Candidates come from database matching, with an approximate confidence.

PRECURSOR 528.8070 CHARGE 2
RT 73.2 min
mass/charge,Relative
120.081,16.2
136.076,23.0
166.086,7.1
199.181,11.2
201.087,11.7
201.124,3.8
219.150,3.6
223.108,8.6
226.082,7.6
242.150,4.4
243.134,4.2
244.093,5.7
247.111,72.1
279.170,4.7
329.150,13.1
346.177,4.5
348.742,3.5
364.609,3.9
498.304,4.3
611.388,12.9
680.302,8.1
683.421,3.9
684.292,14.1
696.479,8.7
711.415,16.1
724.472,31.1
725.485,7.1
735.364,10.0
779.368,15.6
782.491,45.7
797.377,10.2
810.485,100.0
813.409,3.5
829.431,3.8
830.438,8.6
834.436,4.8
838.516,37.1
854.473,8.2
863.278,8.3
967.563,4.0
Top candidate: ILRDLINEA
Assignment confidence: secure
Mods: none
Molecular formula: C46H81N13O15
Error: +1.8 ppm
Explained intensity: 23%
Bond coverage: 6 of 8
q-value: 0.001
Observed mass: 1055.599 Da
Labelled peaks: 199.18 (a2), 201.09 (y2-H2O), 498.30 (b4), 611.39 (b5), 696.48 (a6), 724.47 (b6), 813.41 (y7-NH3), 830.44 (y7), 838.52 (b7), 967.56 (b8)

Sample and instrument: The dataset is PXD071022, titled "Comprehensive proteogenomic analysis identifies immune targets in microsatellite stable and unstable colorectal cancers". Source organism: Homo sapiens. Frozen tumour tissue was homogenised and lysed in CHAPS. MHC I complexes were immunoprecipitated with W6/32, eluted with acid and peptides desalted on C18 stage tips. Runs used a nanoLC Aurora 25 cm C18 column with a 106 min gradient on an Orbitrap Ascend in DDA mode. Sample conditions: material: primary tumor tissue (colon); clinical group: colorectal adenocarcinoma; extract: HLA class I peptides (W6/32 immunoprecipitation). The samples were not digested with a protease. Acquisition instrument: Orbitrap Ascend.